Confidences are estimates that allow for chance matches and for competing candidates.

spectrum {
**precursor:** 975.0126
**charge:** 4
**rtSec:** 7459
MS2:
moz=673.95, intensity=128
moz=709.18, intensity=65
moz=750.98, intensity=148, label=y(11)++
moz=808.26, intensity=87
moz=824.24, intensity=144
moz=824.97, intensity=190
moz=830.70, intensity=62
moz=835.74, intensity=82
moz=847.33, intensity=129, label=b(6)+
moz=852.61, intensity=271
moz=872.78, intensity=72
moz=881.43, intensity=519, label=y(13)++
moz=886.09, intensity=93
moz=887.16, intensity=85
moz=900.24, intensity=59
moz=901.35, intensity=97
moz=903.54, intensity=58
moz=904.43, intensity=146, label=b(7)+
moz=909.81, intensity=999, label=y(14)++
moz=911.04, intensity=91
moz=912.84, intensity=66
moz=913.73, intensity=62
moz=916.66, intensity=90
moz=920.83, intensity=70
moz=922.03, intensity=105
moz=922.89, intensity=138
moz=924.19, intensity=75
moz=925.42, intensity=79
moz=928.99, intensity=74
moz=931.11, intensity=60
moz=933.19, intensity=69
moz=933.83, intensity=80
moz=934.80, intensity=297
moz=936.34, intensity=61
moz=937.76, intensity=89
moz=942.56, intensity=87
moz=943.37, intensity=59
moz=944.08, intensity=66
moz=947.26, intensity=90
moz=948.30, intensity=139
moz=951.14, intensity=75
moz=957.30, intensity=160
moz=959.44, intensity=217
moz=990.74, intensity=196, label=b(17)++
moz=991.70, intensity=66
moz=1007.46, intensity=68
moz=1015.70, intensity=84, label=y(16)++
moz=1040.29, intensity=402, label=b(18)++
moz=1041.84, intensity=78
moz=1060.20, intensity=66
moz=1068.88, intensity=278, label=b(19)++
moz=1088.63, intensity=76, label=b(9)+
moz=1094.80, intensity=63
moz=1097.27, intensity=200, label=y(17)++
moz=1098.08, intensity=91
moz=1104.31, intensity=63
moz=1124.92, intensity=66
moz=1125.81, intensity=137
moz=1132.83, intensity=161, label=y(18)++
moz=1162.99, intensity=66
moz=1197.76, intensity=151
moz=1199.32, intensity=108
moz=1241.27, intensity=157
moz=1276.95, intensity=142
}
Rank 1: (+229.16)-FQSAAIGALQEASEAYLVGLFEDTNLC(+57.02)AIHAK(+229.16) via the M+1 peak, probability 80% / (+229.16)-FQSAAIGALQEASEAYLVGLFEDTN(+0.98)LC(+57.02)AIHAK(+229.16), probability 5%
Measured neutral mass: 3896.021 Da (M+1 peak)

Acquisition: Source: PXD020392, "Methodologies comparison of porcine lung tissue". The specimen is from Sus scrofa domesticus. Experimental condition: material: lung tissue; tmt mix: control and hydrogen sulfide inhalation lung samples; fraction: fraction 4. Protein digestion was performed with trypsin. For these measurements the instrument was Orbitrap Fusion Lumos and fragmentation was done by CID. Fragment m/z values are accurate only to about 0.5.